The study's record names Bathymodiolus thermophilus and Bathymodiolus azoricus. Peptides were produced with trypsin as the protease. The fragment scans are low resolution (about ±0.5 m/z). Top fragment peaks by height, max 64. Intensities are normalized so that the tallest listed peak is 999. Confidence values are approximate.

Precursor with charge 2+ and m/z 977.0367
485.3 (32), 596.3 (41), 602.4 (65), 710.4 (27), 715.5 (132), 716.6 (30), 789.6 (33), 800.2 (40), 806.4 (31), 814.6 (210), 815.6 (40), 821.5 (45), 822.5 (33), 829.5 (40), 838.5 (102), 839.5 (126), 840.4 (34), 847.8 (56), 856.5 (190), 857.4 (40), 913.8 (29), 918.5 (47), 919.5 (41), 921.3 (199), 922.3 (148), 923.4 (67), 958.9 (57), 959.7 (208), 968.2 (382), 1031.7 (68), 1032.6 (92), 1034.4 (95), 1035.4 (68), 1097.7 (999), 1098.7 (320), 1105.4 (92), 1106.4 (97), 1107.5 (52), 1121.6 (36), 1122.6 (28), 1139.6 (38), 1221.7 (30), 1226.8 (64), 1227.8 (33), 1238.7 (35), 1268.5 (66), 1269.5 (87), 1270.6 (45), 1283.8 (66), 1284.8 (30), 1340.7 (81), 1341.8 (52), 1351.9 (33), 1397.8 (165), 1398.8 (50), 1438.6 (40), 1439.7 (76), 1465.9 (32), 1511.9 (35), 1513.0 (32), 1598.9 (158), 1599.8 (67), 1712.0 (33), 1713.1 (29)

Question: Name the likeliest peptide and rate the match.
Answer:
1) QIISNGGGEPSVVLNEVIK, near certain

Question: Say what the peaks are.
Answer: {"b6-NH3": 596.3, "y5": 602.4, "b8-NH3": 710.4, "y6": 715.5, "y6 M+1": 716.6, "y7": 814.6, "y7 M+1": 815.6, "b9-H2O": 838.5, "b9-NH3": 839.5, "b9-NH3 M+1": 840.4, "b9": 856.5, "b9 M+1": 857.4, "precursor-H2O^2+": 968.2, "y10": 1097.7, "y10 M+1": 1098.7, "b12-H2O": 1121.6, "b12": 1139.6, "b13-NH3": 1221.7, "y11": 1226.8, "y11 M+1": 1227.8, "b13": 1238.7, "y12": 1283.8, "y12 M+1": 1284.8, "y13": 1340.7, "y13 M+1": 1341.8, "b14": 1351.9, "y14": 1397.8, "y14 M+1": 1398.8, "b15": 1465.9, "y15": 1511.9, "y15 M+1": 1513.0, "y16": 1598.9, "y16 M+1": 1599.8, "y17": 1712.0, "y17 M+1": 1713.1}

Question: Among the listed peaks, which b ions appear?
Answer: b9, b12, b13, b14 and b15.

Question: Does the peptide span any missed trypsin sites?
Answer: It has none.

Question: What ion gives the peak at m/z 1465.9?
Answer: What appears at m/z 1465.9 is b15, namely the first 15 residues (QIISNGGGEPSVVLN), charge 1+.

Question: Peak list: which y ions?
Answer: y5, y6, y7, y10, y11, y12, y13, y14, y15, y16 and y17.